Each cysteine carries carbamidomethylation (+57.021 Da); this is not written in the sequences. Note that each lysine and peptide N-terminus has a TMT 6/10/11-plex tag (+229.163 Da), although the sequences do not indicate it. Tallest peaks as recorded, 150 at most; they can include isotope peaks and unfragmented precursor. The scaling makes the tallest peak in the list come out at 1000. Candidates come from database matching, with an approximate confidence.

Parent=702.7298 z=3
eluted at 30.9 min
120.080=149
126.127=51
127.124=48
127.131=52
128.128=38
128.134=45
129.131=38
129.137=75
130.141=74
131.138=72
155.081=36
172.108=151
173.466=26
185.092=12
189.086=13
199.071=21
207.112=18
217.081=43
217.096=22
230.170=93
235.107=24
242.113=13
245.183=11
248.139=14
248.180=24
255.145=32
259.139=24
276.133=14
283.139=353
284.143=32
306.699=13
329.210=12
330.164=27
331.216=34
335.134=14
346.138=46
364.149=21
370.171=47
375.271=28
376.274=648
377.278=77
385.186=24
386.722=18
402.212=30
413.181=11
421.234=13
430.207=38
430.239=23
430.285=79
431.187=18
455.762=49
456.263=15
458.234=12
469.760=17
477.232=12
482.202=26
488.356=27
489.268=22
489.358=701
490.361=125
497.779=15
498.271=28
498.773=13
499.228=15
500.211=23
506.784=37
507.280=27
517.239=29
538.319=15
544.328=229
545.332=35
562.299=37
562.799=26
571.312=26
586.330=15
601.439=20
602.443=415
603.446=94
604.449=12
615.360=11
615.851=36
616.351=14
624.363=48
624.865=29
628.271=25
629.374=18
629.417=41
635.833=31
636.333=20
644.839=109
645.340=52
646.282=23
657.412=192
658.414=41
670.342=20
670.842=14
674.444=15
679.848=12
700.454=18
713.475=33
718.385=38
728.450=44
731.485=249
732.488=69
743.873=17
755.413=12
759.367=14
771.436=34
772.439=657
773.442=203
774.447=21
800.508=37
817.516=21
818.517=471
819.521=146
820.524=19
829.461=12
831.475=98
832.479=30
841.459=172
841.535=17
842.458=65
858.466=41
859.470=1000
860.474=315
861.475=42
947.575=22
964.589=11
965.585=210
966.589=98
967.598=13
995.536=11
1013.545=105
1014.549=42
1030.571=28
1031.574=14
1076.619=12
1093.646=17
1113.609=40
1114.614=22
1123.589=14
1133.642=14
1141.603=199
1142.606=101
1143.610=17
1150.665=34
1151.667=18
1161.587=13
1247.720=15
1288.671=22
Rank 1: TVNIDSPGQFSELLK
ID confidence: 99%
Mods: only the fixed ones
Molecular formula: C89[13C]8H158N20[15N]2O29
Precursor error: -4.7 ppm
Intensity explained: 86%
Bonds covered: 14 of 14
From protein: Putative thioredoxin protein (CTHT_0073130, G0SHR8)
Residues: 5-19
Order taken from the database: none
Peaks accounted for:
859.470 → b6
489.358 → y2
772.439 → b5
376.274 → y1
818.517 → y5
602.443 → y3
283.139 → int PGQ
860.474 → b6 isotope
731.485 → y4
544.328 → b3
965.585 → y6
773.442 → b5 isotope
1141.603 → b9
657.412 → b4
841.459 → b6-H2O
120.080 → F immonium
819.521 → y5 isotope
490.361 → y2 isotope
1013.545 → b8
1142.606 → b9 isotope
831.475 → a6
966.589 → y6 isotope
603.446 → y3 isotope
230.170 → whole tag
430.285 → b2
377.278 → y1 isotope
129.137 → tag reporter
130.141 → tag reporter
131.138 → tag reporter
732.488 → y4 isotope
842.458 → b6-H2O isotope
127.131 → tag reporter
126.127 → tag reporter
127.124 → tag reporter
624.363 → y9++
370.171 → int SPGQ
346.138 → int FSE-H2O
128.134 → tag reporter
217.081 → int SE
861.475 → b6 2nd isotope
1014.549 → b8 isotope
658.414 → b4 isotope
629.417 → a4
1113.609 → a9
430.207 → int PGQF
129.131 → tag reporter
128.128 → tag reporter
800.508 → y5-H2O
155.081 → int PG
615.851 → y9-NH3++
545.332 → b3 isotope
1150.665 → y8
331.216 → b1
713.475 → y4-H2O
284.143 → int PGQ isotope
832.479 → a6 isotope
624.865 → y9++ isotope
517.239 → int PGQFS
330.164 → int SEL
235.107 → int FS
646.282 → int PGQFSE
1114.614 → a9 isotope
947.575 → y6-H2O
1288.671 → b10
217.096 → int FS-H2O
364.149 → int FSE
774.447 → b5 2nd isotope
199.071 → int SE-H2O
820.524 → y5 2nd isotope
1151.667 → y8 isotope
207.112 → int FS-CO
1143.610 → b9 2nd isotope
1093.646 → y7
1247.720 → y9
538.319 → y7-H2O++
1133.642 → y8-NH3
616.351 → y9-NH3++ isotope
248.139 → int QF-CO
1123.589 → b9-H2O
276.133 → int QF
967.598 → y6 2nd isotope
189.086 → int SE-CO
242.113 → int SPG
1076.619 → y7-NH3
755.413 → b5-NH3
604.449 → y3 2nd isotope
477.232 → int FSEL
185.092 → int SP
995.536 → b8-H2O
615.360 → y9-H2O++
245.183 → y2++

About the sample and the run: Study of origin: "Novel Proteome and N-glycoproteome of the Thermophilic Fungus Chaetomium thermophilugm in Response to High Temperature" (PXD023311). The sample was taken from Thermochaetoides thermophila. Sample conditions: strain: CGMCC 3.17990; material: mycelium; medium: CCM medium; time: 3 days growth; temperature: 30, 50 and 55 °C mixed in one TMT set; fraction: 7. The protease here was trypsin. For these measurements the instrument was Q Exactive Plus and fragmentation was done by HCD.